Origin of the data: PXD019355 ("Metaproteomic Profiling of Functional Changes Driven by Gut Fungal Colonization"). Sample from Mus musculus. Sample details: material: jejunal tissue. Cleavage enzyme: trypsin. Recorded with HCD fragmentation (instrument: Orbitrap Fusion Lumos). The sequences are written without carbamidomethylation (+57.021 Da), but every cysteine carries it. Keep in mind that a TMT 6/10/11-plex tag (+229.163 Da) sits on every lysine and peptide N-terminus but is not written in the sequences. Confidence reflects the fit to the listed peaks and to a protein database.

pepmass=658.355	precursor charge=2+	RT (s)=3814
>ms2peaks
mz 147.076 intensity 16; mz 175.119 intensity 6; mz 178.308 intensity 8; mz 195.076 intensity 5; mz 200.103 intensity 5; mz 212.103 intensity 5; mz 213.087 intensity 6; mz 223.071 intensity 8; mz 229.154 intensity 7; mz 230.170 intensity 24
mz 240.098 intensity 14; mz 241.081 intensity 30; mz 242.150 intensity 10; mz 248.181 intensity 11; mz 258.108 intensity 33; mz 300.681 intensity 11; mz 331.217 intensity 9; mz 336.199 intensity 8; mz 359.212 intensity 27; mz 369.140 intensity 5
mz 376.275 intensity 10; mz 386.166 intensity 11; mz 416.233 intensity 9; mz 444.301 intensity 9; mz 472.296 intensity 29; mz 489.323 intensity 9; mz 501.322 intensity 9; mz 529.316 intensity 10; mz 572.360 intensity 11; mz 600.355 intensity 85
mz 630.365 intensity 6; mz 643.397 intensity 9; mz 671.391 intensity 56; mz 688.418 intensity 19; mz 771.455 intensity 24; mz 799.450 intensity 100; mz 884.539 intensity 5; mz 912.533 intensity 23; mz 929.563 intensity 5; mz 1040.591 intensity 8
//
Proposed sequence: ELQAQLQEQ
Estimated confidence: low, 50%
Next best: ELQAQIQEQ (low, 50%)
Peak labels for the first candidate:
m/z 147.076: y1
m/z 200.103: internal QA
m/z 230.170: cleaved tag
m/z 242.150: internal LQ
m/z 258.108: y2-H2O
m/z 331.217: a1
m/z 359.212: b1
m/z 386.166: y3-H2O
m/z 444.301: a2
m/z 472.296: b2
m/z 572.360: a3
m/z 600.355: b3
m/z 643.397: a4
m/z 671.391: b4
m/z 771.455: a5
m/z 799.450: b5
m/z 884.539: a6
m/z 912.533: b6
m/z 1040.591: b7